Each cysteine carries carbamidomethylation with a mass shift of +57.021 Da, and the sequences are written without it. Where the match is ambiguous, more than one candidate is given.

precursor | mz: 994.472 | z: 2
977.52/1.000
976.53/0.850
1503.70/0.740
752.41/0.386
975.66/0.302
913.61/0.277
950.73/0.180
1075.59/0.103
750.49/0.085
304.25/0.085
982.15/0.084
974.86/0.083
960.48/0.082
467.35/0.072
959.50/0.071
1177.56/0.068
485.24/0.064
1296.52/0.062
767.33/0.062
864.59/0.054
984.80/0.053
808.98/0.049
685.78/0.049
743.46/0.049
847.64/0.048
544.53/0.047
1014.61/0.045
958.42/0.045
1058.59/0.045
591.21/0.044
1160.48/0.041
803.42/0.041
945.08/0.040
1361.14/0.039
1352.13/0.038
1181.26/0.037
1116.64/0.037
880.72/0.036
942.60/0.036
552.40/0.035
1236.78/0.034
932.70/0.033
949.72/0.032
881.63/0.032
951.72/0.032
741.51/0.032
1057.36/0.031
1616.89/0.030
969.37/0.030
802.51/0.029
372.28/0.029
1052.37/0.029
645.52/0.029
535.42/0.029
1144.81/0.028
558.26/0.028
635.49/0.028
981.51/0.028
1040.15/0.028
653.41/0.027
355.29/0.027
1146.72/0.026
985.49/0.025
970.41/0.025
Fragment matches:
558.26 y5
645.52 y6 +S
913.61 y9 +PGN
1014.61 y10 +T
1177.56 y11 +Y
1503.70 y15
752.41 y15++
1616.89 y16 +I
808.98 y16++
372.28 b3 +QNE
485.24 b4 +I
1075.59 b10
741.51 y7-H2O
355.29 b3-NH3
467.35 b4-H2O
1057.36 b10-H2O
1058.59 b10-NH3
985.49 parent-H2O++
Proposed peptides:
1. QNEIPGGDYTPGNSPSVQK, 0.90
Calculated mass: 1986.9283 Da
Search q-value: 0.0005
From protein: Chitin biosynthesis protein CHS6 (CHS6, P40955)
Stretches of unproven order: Q1-E3, P5-D8, P11-N13, P15-K19

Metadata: The sample material stems from Saccharomyces cerevisiae. Virgin G1 cells cell-surface biotinylated, one synchronized cycle with stable-isotope amino acid labelling of new proteins; mothers and daughters separated; proteins fractionated (24 fractions) and analysed by LC-MS/MS on LTQ Orbitrap. The sample: run type: fraction series; material: mother cells; time: one synchronized cell cycle from virgin G1 cells; fraction: 3. Protease used: trypsin. Acquisition was done on LTQ Orbitrap. The fragment scans are low resolution (about ±0.5 m/z).